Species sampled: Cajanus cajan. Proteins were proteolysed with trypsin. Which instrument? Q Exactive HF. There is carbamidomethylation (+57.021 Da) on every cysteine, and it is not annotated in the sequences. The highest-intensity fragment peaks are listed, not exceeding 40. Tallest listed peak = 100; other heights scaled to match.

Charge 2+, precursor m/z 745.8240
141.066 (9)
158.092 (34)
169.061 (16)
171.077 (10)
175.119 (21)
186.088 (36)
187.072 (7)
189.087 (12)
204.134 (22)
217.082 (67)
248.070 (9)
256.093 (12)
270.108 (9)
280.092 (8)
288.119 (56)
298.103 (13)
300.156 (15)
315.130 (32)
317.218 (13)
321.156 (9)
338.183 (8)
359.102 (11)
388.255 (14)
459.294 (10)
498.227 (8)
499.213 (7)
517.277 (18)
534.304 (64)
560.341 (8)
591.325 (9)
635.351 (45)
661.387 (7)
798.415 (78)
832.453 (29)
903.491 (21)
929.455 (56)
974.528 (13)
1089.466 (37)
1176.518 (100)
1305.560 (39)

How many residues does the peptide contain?
A total of 12 residues.

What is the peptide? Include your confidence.
NAESCMYTPVYR
Match confidence: near certain
Competing matches: none found

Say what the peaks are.
175.119 is y1; 338.183 is y2; 534.304 is y4; 635.351 is y5; 798.415 is y6; 929.455 is y7; 1176.518 is y9; 1305.560 is y10; 186.088 is b2; 315.130 is b3; 321.156 is y2-NH3; 517.277 is y4-NH3; 169.061 is b2-NH3; 298.103 is b3-NH3; 158.092 is a2; 248.070 is internal-SC
Another precursor seems to contribute: TDALDAAGNTTAAIGK (2+), giving 204.134 is y2; 217.082 is b2; 288.119 is b3; 317.218 is y3; 388.255 is y4; 459.294 is y5; 560.341 is y6; 661.387 is y7; 832.453 is y9; 903.491 is y10; 974.528 is y11